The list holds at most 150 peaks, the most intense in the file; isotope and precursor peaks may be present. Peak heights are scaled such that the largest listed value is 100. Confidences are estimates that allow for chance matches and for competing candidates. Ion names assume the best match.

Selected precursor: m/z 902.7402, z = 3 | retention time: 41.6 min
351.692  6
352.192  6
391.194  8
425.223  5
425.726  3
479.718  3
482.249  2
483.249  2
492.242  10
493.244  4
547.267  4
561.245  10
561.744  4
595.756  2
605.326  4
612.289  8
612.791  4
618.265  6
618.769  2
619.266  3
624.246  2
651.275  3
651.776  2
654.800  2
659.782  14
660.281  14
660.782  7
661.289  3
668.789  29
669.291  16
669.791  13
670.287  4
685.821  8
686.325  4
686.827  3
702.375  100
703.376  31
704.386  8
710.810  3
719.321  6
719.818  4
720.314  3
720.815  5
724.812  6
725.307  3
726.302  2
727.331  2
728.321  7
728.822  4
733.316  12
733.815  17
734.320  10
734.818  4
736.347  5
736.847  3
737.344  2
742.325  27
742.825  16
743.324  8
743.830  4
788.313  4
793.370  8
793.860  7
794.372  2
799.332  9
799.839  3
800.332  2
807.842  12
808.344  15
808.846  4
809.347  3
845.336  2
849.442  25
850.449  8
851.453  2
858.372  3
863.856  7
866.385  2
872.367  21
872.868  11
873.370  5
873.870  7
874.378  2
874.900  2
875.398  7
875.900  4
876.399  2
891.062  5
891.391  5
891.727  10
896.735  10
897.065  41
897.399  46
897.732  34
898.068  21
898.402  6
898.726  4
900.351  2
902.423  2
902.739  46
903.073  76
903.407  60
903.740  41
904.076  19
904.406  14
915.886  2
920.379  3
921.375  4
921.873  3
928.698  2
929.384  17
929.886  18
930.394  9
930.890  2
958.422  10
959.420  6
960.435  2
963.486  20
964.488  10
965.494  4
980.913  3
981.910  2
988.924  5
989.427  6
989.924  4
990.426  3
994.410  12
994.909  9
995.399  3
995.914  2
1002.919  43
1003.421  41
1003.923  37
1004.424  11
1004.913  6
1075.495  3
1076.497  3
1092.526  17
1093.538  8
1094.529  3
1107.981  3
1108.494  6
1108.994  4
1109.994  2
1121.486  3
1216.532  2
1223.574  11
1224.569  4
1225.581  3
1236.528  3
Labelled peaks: y6 (702.375), prec+++ iso1 (903.073), prec+++ iso2 (903.407), prec-NH3+++ iso1 (897.399), prec+++ (902.739), b17++ (1002.919), prec-NH3+++ (897.065), prec+++ iso3 (903.740), b17++ iso1 (1003.421), b17++ iso2 (1003.923), prec-NH3+++ iso2 (897.732), y6 iso1 (703.376), b12++ (668.789), b13++ (742.325), y7 (849.442), b15++ (872.367), prec-NH3+++ iso3 (898.068), y8 (963.486), b16++ iso1 (929.886), y9 (1092.526), b13-NH3++ (733.815), b16++ (929.384), b13++ iso1 (742.825), b12++ iso1 (669.291), b14++ iso1 (808.344), b12-H2O++ (659.782), b12-NH3++ (660.281), b12++ iso2 (669.791), b14++ (807.842), b17-NH3++ (994.410), b13-H2O++ (733.316), b15++ iso1 (872.868), y10 (1223.574), b17++ iso3 (1004.424), b13-NH3++ iso1 (734.320), b10++ (561.245), b9 (958.422), y4 (492.242), y8 iso1 (964.488), prec-H2O+++ (896.735), b17-NH3++ iso1 (994.909), b14-NH3++ (799.332), b16++ iso2 (930.394), y7 iso1 (850.449), b13++ iso2 (743.324), y13++ (793.370), y10++ (612.289), y11++ (685.821), y9 iso1 (1093.538), y3 (391.194), b15-NH3++ (863.856), b12-NH3++ iso1 (660.782), b15++ iso3 (873.870), y6++ (351.692), b9 iso1 (959.420), b11++ (618.265), b15++ iso2 (873.370), y7++ (425.223), y12++ (736.347), b7 (788.313), b13-NH3++ iso2 (734.818), b12++ iso3 (670.287), b13++ iso3 (743.830), y10++ iso1 (612.791), y4 iso1 (493.244), y8 iso2 (965.494), y5 (605.326), y11++ iso1 (686.325), y10 iso1 (1224.569), b14++ iso2 (808.846), b10++ iso1 (561.744), b19++ (1107.981), y12++ iso1 (736.847), b9++ (479.718), b10 (1121.486), b16-H2O++ (920.379), b11++ iso2 (619.266), b14-NH3++ iso1 (799.839), y7++ iso1 (425.726), y9-NH3 iso1 (1076.497), y9-NH3 (1075.495), b14++ iso3 (809.347), b12-NH3++ iso2 (661.289), y10 iso2 (1225.581), y11++ iso2 (686.827), b11++ iso1 (618.769), b16++ iso3 (930.890), y8++ (482.249), y14++ (874.900), y12-H2O++ (727.331), y12++ iso2 (737.344), y14-NH3++ (866.385), y7 iso2 (851.453), b8 (845.336)
Proposed sequence: SDERGNEGLYNTFMENFPITDTR
How sure: 0.99
Mods: none
Calculated mass: 2705.2028 Da
Precursor mass error: -1.5 ppm
Intensity explained: 84%
Residues whose order the peaks leave open: S1-E7, D21-R23

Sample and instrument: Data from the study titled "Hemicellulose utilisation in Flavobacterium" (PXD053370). The analysed material came from Flavobacterium sp. F52. Conditions of this sample: strain: DSM2064 (UW101); material: whole cells; medium: minimal A medium with glucose. For digestion, trypsin was used. Note that the instrument was Orbitrap Fusion.